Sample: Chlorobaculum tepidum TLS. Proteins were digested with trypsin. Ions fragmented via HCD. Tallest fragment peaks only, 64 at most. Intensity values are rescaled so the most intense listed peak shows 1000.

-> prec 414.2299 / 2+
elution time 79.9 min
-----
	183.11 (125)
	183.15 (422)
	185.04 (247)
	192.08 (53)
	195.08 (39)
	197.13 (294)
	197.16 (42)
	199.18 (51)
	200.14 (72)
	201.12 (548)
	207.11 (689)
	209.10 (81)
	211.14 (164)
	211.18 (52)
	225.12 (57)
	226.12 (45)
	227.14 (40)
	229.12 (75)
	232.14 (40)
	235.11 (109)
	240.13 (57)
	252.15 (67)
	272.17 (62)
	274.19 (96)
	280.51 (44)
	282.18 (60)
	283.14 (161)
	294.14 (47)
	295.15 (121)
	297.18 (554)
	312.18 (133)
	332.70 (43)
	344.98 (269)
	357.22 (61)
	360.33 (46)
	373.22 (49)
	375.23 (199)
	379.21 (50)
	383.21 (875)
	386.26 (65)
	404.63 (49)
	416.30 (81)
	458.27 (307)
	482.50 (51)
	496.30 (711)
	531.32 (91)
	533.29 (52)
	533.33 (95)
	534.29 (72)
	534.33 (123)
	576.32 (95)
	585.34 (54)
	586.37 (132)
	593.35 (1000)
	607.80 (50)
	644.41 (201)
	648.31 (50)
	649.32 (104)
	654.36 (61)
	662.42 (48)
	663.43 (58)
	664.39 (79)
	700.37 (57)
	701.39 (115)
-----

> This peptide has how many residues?
7 residues long.

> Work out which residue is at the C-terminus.
Residue: arginine (R).

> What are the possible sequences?
YAPLAHR
Match probability: 0.98

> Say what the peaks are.
593.35 → y5
383.21 → y3
496.30 → y4
207.11 → a2
297.18 → y5^2
183.15 → internal PL-CO
211.14 → internal PL
312.18 → y2
295.15 → y2-NH3
235.11 → b2
576.32 → y5-NH3
209.10 → internal AH
664.39 → y6
282.18 → internal APL
332.70 → y6^2

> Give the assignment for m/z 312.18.
For m/z 312.18, the assignment is y2: the last 2 residues (HR), charge 1+.

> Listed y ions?
y2, y3, y4, y5 and y6.